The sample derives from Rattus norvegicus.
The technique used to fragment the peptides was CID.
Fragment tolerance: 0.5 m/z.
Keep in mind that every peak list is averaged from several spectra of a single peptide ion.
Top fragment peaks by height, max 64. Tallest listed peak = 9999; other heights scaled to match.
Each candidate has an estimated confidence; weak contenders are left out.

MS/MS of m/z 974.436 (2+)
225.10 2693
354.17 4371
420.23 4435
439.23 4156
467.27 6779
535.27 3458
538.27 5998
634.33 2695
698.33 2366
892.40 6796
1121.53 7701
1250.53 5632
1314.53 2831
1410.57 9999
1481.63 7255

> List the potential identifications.
- Q(-17.03)LELAC(+57.02)ETQEEVDSWK (99%)

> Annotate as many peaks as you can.
b2 (225.10) | b3 (354.17) | y3 (420.23) | a4 (439.23) | b4 (467.27) | y4 (535.27) | b5 (538.27) | y5 (634.33) | b6 (698.33) | y7 (892.40) | y9 (1121.53) | y10 (1250.53) | b11 (1314.53) | y11 (1410.57) | y12 (1481.63)